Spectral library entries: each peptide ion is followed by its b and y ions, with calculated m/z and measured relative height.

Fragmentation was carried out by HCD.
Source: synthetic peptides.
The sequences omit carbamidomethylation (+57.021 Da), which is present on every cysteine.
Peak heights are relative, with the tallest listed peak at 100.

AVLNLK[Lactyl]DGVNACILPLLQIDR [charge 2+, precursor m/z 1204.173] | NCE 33
171.113 17 = b2, 175.119 28 = y1, 284.197 8 = b3, 290.146 4 = y2, 398.240 18 = b4, 403.230 9 = y3
511.324 19 = b5, 531.289 24 = y4, 644.373 17 = y5, 711.440 5 = b6, 854.509 100 = y7, 967.594 39 = y8
1080.678 14 = y9, 1167.637 8 = b11, 1581.878 9 = y14

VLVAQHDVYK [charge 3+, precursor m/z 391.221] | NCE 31
147.113 90 = y1, 213.160 73 = b2, 310.176 34 = y2, 312.228 2 = b3, 331.169 13 = y5++, 382.208 8 = b7++
383.265 1 = b4, 395.198 13 = y6++, 409.245 17 = y3, 430.717 60 = y7++, 480.251 100 = y8++, 513.274 3 = b9++
524.271 36 = y4, 536.793 32 = y9++, 648.383 1 = b6, 661.330 42 = y5, 763.410 3 = b7, 789.389 14 = y6
860.426 65 = y7, 959.495 2 = y8

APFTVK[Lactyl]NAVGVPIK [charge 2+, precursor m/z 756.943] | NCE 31
147.113 67 = y1, 169.097 54 = b2, 260.197 18 = y2, 316.166 25 = b3, 357.250 100 = y3, 417.213 14 = b4
456.318 3 = y4, 513.340 21 = y5, 516.282 2 = b5, 529.287 4 = b10++, 612.408 17 = y6, 627.348 4 = b12++
721.424 16 = y13++, 797.488 13 = y8, 830.441 7 = b7, 901.478 12 = b8, 997.604 21 = y9, 1000.546 8 = b9
1057.568 1 = b10, 1096.672 17 = y10, 1156.636 14 = b11, 1197.720 25 = y11, 1344.789 19 = y12

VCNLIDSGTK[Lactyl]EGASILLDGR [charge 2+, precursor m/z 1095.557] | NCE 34
175.119 33 = y1, 232.140 100 = y2, 347.167 29 = y3, 460.251 22 = y4, 573.336 27 = y5, 686.420 7 = y6
773.452 13 = y7, 844.489 6 = y8, 865.935 4 = b16++, 901.510 33 = y9, 1030.553 23 = y10, 1230.669 14 = y11
1331.717 13 = y12, 1388.738 18 = y13, 1475.770 26 = y14, 1590.797 38 = y15, 1703.881 4 = y16

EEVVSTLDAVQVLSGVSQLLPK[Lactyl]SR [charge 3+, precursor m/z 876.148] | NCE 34
175.119 24 = y1, 259.092 24 = b2, 280.164 5 = y4++, 358.161 14 = b3, 462.267 5 = y3, 559.320 100 = y4
672.404 32 = y5, 785.488 18 = y6, 873.420 4 = b8, 913.547 5 = y7, 944.457 22 = b9, 1000.579 31 = y8
1043.526 10 = b10, 1156.668 16 = y10, 1243.700 21 = y11, 1356.785 16 = y12

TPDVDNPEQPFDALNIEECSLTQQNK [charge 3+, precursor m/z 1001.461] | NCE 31
147.113 44 = y1, 195.111 3 = y3++, 261.156 60 = y2, 314.135 19 = b3, 389.214 26 = y3, 413.203 34 = b4
517.273 27 = y4, 528.230 37 = b5, 618.321 77 = y5, 642.273 30 = b6, 731.405 49 = y6, 739.326 25 = b7
818.437 35 = y7, 868.368 40 = b8, 955.452 7 = y16++, 978.467 82 = y8, 996.427 100 = b9, 1003.978 15 = y17++
1068.007 3 = y18++, 1093.480 4 = b10, 1107.510 24 = y9, 1181.055 4 = y20++, 1236.552 70 = y10, 1349.637 16 = y11
1463.679 7 = y12, 1539.696 3 = b14, 1647.801 4 = y14, 1653.739 10 = b15, 1762.828 2 = y15

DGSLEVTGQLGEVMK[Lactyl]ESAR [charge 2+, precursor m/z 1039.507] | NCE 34
175.119 100 = y1, 246.156 22 = y2, 260.088 55 = b3, 333.188 20 = y3, 373.172 30 = b4, 462.231 21 = y4
502.214 17 = b5, 1078.520 68 = y9, 1477.732 21 = y13

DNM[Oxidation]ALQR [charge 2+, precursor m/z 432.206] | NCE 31
175.119 49 = y1, 230.077 37 = b2, 244.153 1 = y4++, 303.178 58 = y2, 317.671 18 = y5++, 374.692 7 = y6++
377.113 25 = b3, 416.262 63 = y3, 448.150 7 = b4, 487.299 100 = y4, 561.234 2 = b5, 634.334 36 = y5
689.292 1 = b6, 748.377 1 = y6